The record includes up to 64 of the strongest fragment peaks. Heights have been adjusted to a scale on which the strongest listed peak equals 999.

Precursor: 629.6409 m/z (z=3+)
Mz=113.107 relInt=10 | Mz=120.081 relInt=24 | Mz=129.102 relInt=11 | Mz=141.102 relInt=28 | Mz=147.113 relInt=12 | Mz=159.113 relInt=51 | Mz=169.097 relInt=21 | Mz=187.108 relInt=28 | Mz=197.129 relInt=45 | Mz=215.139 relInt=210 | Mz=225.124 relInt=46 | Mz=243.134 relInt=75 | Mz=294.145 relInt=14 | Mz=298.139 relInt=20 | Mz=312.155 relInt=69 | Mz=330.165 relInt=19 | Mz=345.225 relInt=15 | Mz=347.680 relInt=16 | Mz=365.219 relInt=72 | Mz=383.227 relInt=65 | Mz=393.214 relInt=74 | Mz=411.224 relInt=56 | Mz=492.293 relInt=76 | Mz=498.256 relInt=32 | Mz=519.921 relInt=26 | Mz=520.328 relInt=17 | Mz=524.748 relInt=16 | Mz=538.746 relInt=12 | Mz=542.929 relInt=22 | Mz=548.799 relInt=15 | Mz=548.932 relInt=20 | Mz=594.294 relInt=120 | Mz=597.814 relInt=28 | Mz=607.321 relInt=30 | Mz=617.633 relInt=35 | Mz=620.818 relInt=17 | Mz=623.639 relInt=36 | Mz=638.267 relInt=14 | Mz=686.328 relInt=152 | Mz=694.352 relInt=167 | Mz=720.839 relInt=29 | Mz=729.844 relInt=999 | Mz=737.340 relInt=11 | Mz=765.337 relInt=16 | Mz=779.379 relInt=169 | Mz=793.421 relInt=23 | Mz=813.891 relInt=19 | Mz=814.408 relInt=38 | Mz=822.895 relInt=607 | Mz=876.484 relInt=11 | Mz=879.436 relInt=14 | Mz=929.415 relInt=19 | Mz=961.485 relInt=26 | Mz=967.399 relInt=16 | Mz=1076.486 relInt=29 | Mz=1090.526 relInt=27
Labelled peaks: y3 (345.225); y4 (492.293); y5 (607.321); y6 (694.352); y6²⁺ (347.680); y7 (793.421); y9²⁺ (548.799); y11²⁺ (686.328); y12²⁺ (729.844); y13²⁺ (779.379); y13³⁺ (519.921); y14²⁺ (822.895); y14³⁺ (548.932); y15²⁺ (879.436); b2 (243.134); b3 (330.165); y12-H2O²⁺ (720.839); y14-H2O²⁺ (813.891); b2-H2O (225.124); b3-H2O (312.155); b4-H2O (411.224); b5-H2O (498.256); b8-H2O (929.415); b9-H2O (1076.486); b9-H2O²⁺ (538.746); a2 (215.139); p-H2O³⁺ (623.639); int SV-CO (159.113); int SV-H2O (169.097); int SV (187.108); Imm-F (120.081)
Suggested sequence: ELSVSDC[Carbamidomethyl]RFVSDFGLR (confidence 0.99)
Elemental formula: C81H127N23O27S | Precursor mass error: +0.9 ppm | Measured neutral mass: 1885.901 Da | Residues whose order the peaks leave open: D6-C7, R8-F9, G14-R16

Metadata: Sample details: run type: standard. How were the ions fragmented? By HCD. Origin: chemical peptide synthesis.